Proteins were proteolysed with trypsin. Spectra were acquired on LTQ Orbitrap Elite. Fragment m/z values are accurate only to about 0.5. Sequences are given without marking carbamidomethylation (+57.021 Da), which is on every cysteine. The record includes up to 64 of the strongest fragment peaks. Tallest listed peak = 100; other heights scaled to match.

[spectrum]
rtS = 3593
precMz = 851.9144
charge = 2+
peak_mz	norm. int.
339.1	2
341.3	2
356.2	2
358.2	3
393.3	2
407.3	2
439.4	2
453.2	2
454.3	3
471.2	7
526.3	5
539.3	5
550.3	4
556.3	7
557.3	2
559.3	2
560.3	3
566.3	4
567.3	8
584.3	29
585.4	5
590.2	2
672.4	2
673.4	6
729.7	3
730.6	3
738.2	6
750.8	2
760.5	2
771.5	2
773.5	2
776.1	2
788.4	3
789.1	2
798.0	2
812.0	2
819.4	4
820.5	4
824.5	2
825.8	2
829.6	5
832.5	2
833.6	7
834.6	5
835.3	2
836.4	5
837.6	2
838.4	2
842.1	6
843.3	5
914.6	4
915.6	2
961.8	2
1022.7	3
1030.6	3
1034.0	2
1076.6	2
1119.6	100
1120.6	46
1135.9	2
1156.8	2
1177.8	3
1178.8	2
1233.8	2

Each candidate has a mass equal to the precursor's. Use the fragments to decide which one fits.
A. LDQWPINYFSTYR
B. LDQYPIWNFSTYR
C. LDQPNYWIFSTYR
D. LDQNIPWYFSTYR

Choose D, LDQNIPWYFSTYR.

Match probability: 99%
Peak labels: 339.1 -> b3-H2O, 439.4 -> y3, 454.3 -> b4-NH3, 471.2 -> b4, 526.3 -> y4, 556.3 -> a5, 560.3 -> y8++, 566.3 -> b5-H2O, 567.3 -> b5-NH3, 584.3 -> b5, 585.4 -> b5 iso1, 673.4 -> y5, 819.4 -> y6-NH3, 836.4 -> y6, 1022.7 -> y7, 1030.6 -> b8, 1119.6 -> y8, 1120.6 -> y8 iso1, 1177.8 -> b9, 1178.8 -> b9 iso1